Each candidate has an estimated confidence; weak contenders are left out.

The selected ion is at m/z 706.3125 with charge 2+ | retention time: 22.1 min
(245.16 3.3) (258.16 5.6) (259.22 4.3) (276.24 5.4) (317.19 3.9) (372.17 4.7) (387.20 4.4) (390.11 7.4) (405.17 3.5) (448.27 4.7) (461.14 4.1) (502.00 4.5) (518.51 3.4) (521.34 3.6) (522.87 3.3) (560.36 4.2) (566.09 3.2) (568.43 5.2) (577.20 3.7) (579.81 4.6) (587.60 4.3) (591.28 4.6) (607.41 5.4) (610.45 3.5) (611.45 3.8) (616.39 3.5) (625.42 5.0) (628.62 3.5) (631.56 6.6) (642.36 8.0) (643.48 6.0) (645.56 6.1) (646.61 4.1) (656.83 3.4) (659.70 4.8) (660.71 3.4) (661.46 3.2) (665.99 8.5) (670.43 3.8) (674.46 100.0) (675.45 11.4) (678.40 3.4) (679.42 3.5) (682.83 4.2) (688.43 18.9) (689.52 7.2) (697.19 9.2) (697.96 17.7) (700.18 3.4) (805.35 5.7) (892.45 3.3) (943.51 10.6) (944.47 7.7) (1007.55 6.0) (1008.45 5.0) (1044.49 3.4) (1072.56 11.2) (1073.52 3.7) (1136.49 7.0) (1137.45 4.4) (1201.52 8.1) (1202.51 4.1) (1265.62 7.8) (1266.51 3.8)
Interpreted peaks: 276.24 y2 +EK | 405.17 y3 +E | 607.41 y5 +SD | 674.46 b5 | 892.45 b7 +MS | 1007.55 b8 +D | 1136.49 b9 +E | 1265.62 b10 +E | 258.16 y2-H2O | 387.20 y3-H2O | 697.19 parent-H2O++ | 675.45 b5 iso1 | 1137.45 b9 iso1 | 1266.51 b10 iso1
Possible identities:
#1 RIEM[Oxidation]QMSDEEK, probability 90%
#2 RIEMQM[Oxidation]SDEEK, probability 5%
Theoretical neutral mass: 1410.6119 Da
Share of listed intensity explained: 39%
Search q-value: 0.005

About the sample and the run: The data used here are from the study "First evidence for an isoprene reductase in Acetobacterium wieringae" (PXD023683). Sample details: organism: enrichment culture (Acetobacterium wieringae and Comamonas sp.); material: cells; medium: H2/bicarbonate minimal medium; treatment: no isoprene; time: 10 days. Proteolysis: trypsin. Acquisition details: instrument Orbitrap Fusion Lumos, fragmentation HCD. Low-resolution MS/MS; allow 0.5 m/z on fragment masses.